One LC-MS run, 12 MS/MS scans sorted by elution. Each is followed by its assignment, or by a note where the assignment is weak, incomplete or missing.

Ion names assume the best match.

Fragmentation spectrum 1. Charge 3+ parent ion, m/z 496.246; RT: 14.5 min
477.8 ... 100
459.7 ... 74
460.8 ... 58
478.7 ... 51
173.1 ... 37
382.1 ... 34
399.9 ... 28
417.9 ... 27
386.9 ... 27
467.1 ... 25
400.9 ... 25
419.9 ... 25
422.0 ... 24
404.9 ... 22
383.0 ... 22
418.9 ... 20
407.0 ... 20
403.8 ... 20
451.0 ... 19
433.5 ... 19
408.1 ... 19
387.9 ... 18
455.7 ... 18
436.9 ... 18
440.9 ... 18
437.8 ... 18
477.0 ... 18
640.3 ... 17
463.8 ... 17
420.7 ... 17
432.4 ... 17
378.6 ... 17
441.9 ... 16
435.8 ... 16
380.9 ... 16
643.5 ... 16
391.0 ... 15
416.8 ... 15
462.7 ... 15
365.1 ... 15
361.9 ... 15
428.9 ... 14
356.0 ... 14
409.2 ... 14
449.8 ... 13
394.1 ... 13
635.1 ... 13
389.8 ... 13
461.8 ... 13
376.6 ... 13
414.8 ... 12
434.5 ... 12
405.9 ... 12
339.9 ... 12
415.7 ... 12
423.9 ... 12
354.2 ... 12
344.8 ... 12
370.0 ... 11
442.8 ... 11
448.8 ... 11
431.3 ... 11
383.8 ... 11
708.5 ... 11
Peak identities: none made
What it could be: none found

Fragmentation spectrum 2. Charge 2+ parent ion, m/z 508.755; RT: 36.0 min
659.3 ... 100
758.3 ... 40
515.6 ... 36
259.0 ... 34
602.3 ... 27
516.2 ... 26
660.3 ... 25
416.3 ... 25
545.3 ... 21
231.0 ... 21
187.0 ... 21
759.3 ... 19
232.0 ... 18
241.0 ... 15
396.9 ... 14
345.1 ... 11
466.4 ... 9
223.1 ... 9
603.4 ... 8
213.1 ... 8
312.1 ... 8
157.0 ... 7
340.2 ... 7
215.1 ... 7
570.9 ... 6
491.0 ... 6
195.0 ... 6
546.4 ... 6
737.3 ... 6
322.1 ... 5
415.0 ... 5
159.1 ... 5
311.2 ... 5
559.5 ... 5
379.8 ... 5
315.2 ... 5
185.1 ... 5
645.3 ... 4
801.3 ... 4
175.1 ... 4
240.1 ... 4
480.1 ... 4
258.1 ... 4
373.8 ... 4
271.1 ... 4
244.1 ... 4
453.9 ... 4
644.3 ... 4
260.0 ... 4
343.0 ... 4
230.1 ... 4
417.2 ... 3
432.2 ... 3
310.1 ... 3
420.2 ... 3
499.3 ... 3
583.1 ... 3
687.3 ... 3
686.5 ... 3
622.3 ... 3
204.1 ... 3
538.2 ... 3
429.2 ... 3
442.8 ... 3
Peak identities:
175.1,y1
232.0,y2
345.1,y3
416.3,y4
545.3,y5
602.3,y6
659.3,y7
758.3,y8
259.0,b2
157.0,y1-H2O
215.1,y2-NH3
241.0,b2-H2O
583.1,b6-H2O
231.0,a2
417.2,y4 13C
546.4,y5 13C
603.4,y6 13C
660.3,y7 13C
759.3,y8 13C
What it could be: {"EEVGGEALGR": "99%"}
Chemical formula: C41H69N13O17; Order taken from the database: none

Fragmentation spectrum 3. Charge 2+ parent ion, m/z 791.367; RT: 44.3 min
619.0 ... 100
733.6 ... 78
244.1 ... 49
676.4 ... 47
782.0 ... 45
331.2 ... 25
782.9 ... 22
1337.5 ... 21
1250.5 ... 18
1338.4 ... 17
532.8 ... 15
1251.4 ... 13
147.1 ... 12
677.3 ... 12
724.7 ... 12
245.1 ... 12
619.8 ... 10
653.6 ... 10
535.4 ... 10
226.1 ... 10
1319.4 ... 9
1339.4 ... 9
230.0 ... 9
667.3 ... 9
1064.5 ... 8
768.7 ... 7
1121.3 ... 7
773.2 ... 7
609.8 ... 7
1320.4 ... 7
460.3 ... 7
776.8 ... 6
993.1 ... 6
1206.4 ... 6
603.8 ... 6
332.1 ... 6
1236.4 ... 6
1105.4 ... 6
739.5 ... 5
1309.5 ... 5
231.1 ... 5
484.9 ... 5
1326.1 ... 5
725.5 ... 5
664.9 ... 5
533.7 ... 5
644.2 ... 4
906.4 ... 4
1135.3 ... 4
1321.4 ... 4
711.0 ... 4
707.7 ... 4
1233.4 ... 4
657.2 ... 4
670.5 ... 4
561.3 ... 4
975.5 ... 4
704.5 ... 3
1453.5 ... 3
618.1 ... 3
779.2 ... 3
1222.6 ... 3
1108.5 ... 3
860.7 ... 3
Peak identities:
147.1,y1
331.2,y3
677.3,y6
561.3,y10^2+
1337.5,y12
733.6,y13^2+
244.1,b2
644.2,b6
773.2,b7
1250.5,b11
724.7,y13-H2O^2+
226.1,b2-H2O
1233.4,b11-NH3
782.0,precursor-H2O^2+
1251.4,b11 13C
1338.4,y12 13C
What it could be: {"NESEPSEMKAM(+15.99)ALK with an M+1 precursor": "85%", "NESEPSEM(+15.99)KAMALK with an M+1 precursor": "10%"}
Chemical formula: C64H109N17O25S2; Order taken from the database: S3-E4, P5-S6, K9-M11, A12-L13

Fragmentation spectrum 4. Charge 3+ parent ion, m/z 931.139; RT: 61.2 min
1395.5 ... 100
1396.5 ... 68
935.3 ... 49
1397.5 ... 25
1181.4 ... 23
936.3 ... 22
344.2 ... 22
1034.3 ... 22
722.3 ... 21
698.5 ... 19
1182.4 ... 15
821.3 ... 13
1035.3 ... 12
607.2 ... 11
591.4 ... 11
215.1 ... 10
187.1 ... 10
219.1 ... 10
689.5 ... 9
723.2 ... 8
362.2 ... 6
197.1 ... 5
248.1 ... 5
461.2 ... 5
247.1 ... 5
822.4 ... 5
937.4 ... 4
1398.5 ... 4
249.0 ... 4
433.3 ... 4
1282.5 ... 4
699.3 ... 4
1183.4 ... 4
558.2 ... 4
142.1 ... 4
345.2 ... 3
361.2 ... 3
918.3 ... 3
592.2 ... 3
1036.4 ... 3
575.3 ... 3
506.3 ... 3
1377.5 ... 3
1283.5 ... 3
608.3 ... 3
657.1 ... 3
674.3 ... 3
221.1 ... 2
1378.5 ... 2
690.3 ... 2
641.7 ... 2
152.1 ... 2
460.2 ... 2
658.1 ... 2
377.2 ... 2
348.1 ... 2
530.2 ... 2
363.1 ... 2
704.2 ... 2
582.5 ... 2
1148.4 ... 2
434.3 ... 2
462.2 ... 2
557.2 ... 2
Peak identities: none made
What it could be: no confident match

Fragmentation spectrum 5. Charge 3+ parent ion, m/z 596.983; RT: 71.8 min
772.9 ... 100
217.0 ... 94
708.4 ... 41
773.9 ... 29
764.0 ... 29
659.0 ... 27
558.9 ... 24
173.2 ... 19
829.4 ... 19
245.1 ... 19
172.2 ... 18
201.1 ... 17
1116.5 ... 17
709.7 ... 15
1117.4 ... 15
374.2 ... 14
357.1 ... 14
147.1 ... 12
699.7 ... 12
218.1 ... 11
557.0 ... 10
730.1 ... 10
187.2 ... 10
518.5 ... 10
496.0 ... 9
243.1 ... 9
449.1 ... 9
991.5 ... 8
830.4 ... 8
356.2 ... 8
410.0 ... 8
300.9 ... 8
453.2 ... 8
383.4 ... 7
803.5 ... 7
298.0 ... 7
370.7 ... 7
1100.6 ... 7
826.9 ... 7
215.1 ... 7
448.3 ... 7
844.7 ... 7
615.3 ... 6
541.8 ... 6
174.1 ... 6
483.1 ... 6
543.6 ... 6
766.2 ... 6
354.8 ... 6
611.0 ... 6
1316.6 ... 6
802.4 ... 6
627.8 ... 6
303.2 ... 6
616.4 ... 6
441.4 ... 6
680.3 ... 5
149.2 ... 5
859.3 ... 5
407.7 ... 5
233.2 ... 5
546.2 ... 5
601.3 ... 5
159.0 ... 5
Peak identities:
147.1,y1
1116.5,y9
558.9,y9^2+
615.3,y10^2+
1316.6,y11
659.0,y11^2+
772.9,y13^2+
172.2,b3^2+
410.0,b7^2+
764.0,y13-H2O^2+
802.4,b7-NH3
1117.4,y9 13C
What it could be: {"KDVESLM(+15.99)EKHSVLEK with an M+1 precursor": "50%", "MIEELNKQIEEQKR with an M+1 precursor": "10%"}

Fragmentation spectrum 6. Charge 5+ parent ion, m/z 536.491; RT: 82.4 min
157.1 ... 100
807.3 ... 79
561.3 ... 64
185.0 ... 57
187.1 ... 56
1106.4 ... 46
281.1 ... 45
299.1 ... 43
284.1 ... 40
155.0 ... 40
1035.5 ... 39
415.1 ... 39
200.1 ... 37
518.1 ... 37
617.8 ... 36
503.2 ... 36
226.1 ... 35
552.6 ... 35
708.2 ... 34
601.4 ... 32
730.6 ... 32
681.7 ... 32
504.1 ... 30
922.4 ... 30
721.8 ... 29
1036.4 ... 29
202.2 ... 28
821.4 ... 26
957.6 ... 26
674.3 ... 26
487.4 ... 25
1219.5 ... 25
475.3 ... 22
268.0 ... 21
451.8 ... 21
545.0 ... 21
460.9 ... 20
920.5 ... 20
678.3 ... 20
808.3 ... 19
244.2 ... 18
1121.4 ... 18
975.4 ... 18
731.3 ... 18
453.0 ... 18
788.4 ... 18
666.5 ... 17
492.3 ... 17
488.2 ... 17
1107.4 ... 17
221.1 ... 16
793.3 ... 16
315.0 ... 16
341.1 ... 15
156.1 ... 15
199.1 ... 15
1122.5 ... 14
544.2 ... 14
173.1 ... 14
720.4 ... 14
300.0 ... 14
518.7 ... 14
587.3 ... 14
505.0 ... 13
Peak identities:
284.1,y2
492.3,y4
720.4,y6
807.3,y7
920.5,y8
460.9,y8^2+
1121.4,y10
561.3,y10^2+
617.8,y11^2+
681.7,y13^2+
730.6,y14^2+
185.0,b2
1106.4,b11
1219.5,b12
587.3,y5-H2O
268.0,b3-H2O
678.3,b14-H2O^2+
157.1,a2
487.4,y14^3+ or b10-H2O^2+
808.3,y7 13C
1107.4,b11 13C
1122.5,y10 13C
What it could be: {"ALTLAVGHLDDLPGALSNLSDLHAHK": "99%"}
Chemical formula: C118H192N34O37; Order taken from the database: A1-L2, T3-D11, G14-A15, S17-N18, D21-L22, H23-A24, H25-K26

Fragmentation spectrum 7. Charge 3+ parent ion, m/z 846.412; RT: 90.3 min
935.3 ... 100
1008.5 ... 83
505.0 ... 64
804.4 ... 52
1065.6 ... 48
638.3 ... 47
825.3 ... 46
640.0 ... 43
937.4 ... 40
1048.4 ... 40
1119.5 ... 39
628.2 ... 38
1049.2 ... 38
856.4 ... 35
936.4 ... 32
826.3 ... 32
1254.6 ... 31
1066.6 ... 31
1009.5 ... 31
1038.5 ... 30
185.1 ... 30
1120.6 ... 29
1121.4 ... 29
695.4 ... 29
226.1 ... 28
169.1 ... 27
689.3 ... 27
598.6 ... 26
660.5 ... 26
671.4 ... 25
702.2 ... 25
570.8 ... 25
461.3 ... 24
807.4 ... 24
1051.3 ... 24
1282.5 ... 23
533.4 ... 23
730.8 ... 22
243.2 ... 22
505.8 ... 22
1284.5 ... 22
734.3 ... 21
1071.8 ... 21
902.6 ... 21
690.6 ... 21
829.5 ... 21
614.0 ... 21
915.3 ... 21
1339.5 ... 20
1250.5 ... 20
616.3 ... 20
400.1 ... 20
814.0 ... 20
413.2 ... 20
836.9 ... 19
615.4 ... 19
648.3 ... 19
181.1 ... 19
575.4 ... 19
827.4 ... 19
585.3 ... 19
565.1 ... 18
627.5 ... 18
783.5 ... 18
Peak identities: none made
What it could be: no peptide assigned

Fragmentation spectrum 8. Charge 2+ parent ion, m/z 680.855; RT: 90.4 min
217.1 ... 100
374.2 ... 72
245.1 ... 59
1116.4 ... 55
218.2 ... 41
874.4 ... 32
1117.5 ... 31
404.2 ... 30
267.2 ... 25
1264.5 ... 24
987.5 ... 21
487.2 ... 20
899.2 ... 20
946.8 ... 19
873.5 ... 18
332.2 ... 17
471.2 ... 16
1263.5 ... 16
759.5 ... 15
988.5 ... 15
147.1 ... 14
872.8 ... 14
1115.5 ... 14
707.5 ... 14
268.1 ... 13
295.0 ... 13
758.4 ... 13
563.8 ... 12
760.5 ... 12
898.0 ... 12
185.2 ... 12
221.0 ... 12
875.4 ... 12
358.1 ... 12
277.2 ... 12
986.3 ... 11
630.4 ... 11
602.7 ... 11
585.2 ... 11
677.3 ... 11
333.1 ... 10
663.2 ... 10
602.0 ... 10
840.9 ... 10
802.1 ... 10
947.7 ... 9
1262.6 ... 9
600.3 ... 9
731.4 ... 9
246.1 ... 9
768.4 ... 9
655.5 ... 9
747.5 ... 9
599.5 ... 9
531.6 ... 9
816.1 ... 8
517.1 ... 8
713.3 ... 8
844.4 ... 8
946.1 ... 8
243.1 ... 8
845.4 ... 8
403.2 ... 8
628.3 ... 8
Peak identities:
147.1,y1
487.2,y5
1116.4,y11
245.1,b2
874.4,b8
217.1,a2
374.2,y4 or b3
987.5,y10 or b9
875.4,b8 13C
1117.5,y11 13C
What it could be: {"EDEKGN(+0.98)TVIVGAK": "35%"}

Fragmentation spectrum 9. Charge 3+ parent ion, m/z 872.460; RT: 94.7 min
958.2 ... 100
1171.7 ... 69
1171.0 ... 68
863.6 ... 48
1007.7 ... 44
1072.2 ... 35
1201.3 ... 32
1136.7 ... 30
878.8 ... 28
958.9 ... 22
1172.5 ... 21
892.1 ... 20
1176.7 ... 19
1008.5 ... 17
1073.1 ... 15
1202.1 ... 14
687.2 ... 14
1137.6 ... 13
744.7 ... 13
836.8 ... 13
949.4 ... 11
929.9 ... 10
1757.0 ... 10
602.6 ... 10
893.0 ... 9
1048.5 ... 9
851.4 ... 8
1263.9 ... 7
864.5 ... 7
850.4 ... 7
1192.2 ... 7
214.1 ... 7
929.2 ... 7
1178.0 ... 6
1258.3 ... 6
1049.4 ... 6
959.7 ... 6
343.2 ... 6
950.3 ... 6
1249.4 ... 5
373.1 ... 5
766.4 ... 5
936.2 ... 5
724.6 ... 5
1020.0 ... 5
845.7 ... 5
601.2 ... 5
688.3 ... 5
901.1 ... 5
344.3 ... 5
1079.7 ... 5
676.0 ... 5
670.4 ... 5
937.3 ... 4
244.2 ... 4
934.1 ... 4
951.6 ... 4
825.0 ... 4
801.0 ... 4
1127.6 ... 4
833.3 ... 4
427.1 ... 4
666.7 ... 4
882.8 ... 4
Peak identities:
687.2,y5
850.4,y6
949.4,y7
1048.5,y8
744.7,y12^2+
801.0,y13^2+
836.8,y14^2+
901.1,y15^2+
929.9,y16^2+
958.2,y17^2+
1007.7,y18^2+
1072.2,y19^2+
1136.7,y20^2+
1201.3,y21^2+
1258.3,y22^2+
214.1,b2
343.2,b3
1127.6,b11
670.4,y5-NH3
892.1,y15-H2O^2+
1192.2,y21-H2O^2+
1249.4,y22-H2O^2+
688.3,y5 13C
950.3,y7 13C
1049.4,y8 13C
What it could be: {"VNEEEVGGEALGRLLVVYPWTQR with an M+1 precursor": "99%"}
Chemical formula: C117H184N32O36; Order taken from the database: G12-L15, P19-R23

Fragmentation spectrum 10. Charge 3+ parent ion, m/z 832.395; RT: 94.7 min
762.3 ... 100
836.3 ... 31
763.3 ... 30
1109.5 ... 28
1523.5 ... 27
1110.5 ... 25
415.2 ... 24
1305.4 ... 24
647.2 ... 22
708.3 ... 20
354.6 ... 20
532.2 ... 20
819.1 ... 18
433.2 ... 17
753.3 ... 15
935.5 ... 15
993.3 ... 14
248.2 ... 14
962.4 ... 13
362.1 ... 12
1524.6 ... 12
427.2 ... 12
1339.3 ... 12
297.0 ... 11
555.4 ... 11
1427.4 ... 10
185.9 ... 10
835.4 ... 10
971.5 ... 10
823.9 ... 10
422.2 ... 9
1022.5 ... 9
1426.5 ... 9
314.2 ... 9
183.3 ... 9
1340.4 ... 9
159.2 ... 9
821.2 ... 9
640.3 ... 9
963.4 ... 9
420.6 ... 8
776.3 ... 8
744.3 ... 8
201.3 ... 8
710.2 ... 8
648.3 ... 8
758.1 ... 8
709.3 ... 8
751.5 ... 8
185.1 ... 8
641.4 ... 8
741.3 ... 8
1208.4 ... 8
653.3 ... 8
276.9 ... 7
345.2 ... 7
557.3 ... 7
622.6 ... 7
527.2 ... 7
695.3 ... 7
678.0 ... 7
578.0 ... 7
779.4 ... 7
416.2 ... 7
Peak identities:
835.4,y7
776.3,y13^2+
433.2,b5
532.2,b6
744.3,b8
1022.5,y18-H2O^2+
415.2,b5-H2O
416.2,b5-H2O 13C
What it could be: {"GGC(+57.02)ASVIVSLTTQC(+57.02)PQDPTPYSR with an M+1 precursor": "25%"}

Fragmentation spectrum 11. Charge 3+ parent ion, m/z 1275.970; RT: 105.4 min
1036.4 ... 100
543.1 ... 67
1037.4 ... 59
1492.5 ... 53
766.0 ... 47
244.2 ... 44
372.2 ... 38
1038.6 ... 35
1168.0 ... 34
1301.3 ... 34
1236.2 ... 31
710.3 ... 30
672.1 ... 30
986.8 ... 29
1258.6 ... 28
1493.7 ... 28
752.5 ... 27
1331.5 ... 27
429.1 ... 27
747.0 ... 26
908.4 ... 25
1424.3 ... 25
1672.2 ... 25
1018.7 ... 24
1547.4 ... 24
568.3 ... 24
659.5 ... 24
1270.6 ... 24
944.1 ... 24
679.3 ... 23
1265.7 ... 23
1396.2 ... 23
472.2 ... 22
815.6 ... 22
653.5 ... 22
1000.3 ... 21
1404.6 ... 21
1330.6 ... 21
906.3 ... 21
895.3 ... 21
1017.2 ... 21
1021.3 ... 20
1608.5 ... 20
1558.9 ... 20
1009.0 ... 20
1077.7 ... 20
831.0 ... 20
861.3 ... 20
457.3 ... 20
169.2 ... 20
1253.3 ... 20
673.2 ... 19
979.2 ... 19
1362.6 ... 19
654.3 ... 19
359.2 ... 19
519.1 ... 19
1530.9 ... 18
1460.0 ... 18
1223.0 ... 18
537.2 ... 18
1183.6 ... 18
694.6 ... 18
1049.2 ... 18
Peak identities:
359.2,y3
543.1,y5
672.1,y6
1036.4,y10
1492.5,y14
1460.0,y26^2+
710.3,b6
906.3,b8
1183.6,b10
1330.6,b11
766.0,b13^2+
815.6,b14^2+
944.1,b16^2+
1000.3,b17^2+
429.1,y4-NH3
654.3,y6-H2O
1037.4,y10 13C
1493.7,y14 13C
What it could be: {"LVLNRNPVNYFAEVEQLAFDPNNMPPGIEPSPDK with an M+1 precursor": "65%", "LVLNRNPVNYFAEVEQLAFDPNN(+0.98)MPPGIEPSPDK": "10%", "LVLNRNPVNYFAEVEQLAFDPN(+0.98)NMPPGIEPSPDK": "10%"}

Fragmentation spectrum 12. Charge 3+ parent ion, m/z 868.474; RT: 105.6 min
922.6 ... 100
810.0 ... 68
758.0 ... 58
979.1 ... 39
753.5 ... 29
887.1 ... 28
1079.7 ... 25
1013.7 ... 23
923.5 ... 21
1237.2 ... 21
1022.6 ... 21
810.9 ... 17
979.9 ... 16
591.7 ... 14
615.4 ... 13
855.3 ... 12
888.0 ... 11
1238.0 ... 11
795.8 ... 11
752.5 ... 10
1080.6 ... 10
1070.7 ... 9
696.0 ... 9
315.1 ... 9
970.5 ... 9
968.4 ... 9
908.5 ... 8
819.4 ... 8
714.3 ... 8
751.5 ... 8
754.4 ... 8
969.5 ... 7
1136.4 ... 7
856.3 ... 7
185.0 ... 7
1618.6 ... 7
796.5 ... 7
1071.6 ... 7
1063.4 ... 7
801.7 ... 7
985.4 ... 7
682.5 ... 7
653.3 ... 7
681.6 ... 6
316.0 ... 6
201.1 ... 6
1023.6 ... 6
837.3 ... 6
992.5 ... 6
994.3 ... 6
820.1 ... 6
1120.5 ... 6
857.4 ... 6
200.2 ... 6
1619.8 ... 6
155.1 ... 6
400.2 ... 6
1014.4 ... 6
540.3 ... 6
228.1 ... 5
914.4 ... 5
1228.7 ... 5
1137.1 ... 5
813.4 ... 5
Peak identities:
837.3,y6
908.5,y7
185.0,b2
540.3,b6
813.4,b9
1137.1,b22^2+
819.4,y6-H2O
887.1,y15-H2O^2+
What it could be: {"ALLQGGVSSSAHC(+57.02)SRPSARPPRRR": "30%"}

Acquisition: Proteins were cut into peptides with trypsin. Precursors were fragmented using HCD; instrument: Orbitrap Fusion. Fragments were measured at unit resolution, so match them within 0.5 m/z.